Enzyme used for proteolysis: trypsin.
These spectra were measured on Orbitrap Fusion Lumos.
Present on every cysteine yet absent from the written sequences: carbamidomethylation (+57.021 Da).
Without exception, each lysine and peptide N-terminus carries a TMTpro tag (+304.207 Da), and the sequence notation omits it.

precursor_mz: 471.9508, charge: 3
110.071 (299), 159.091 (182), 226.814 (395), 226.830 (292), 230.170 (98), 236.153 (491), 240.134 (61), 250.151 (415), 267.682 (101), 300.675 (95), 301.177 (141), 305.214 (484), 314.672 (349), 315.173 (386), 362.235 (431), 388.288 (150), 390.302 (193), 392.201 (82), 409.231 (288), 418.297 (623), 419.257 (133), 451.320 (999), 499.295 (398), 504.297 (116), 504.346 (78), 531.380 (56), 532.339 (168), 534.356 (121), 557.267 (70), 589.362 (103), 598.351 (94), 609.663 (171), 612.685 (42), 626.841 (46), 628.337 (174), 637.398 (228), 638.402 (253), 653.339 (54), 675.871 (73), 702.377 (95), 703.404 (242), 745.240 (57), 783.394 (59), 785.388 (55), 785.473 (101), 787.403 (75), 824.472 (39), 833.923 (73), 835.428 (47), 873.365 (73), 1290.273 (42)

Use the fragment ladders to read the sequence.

A neutral mass of 1412.831 Da follows from the precursor at m/z 471.9508 with charge 3+.

b ions: N-terminus first, starting mass one proton (1.007):
b1 362.235: +361.228 = G with the terminal +304.21
b2 419.257: +57.022 = G
b3 532.339: +113.082 = L/I
b4 589.362: +57.023 = G
b5 703.404: +114.042 = N
What is left from the last b ion to MH+ less water: 692.42 = an unresolved gap

The steps fix GGLGN[692.42], where a mass stands for residues that they leave open. L is written for L/I.

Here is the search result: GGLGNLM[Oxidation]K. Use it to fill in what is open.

692.42 Da is LM[Oxidation]K[TMTpro], whose residues add up to 692.422.
Its calculated mass is 1412.831 Da, and the precursor gives 1412.831.

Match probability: 99%
Annotated peaks: {"305.214": "tag ion", "362.235": "b1", "419.257": "b2", "451.320": "y1", "504.346": "a3", "532.339": "b3", "534.356": "y2-CH4SO", "589.362": "b4", "598.351": "y2", "703.404": "b5"}